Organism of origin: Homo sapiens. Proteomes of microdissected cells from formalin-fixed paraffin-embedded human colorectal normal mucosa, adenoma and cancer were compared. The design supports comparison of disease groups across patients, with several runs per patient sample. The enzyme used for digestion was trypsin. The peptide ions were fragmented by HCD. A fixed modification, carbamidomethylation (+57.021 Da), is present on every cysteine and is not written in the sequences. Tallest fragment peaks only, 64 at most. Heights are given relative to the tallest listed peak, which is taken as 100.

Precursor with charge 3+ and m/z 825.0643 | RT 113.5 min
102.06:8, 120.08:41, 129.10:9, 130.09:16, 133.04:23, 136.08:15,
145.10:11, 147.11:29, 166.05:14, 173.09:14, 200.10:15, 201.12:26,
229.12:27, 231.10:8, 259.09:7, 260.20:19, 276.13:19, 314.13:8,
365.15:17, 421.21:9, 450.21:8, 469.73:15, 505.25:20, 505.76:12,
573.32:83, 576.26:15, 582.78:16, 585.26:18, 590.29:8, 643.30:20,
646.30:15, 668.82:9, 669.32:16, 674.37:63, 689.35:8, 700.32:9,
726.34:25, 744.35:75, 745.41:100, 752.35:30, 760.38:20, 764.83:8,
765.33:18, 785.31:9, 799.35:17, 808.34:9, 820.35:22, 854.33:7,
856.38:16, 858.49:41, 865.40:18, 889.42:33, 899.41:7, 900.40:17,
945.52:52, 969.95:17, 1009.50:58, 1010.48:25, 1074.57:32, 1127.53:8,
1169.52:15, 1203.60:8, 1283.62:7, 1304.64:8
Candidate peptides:
- EERIDTPPACTEESIATPSEIK: confident
Modified residues: only the fixed ones | Mass error: +0.8 ppm | Species: Homo sapiens | Neutral mass: 2472.171 Da
What each peak is:
y7: 745.41
y5: 573.32
b6: 744.35
y6: 674.37
b9: 1009.50
y9: 945.52
y8: 858.49
y10: 1074.57
y1: 147.11
int ID: 229.12
int SI: 201.12
b6-H2O: 726.34
imm(C(cam)): 133.04
b5: 643.30
b9++: 505.25
y2: 260.20
b10++: 585.26
y16++: 865.40
b14-H2O++: 799.35
b16++: 900.40
y1-NH3: 130.09
b15-NH3++: 856.38
b8++: 469.73
b10: 1169.52
b10-H2O++: 576.26
int AT: 173.09
int AT-CO: 145.10
b7++: 421.21
b12++: 700.32
b14++: 808.34
y1-H2O: 129.10
a2: 231.10
int DTP: 314.13
y12: 1304.64
a1: 102.06
b13++: 764.83
y11: 1203.60
b2: 259.09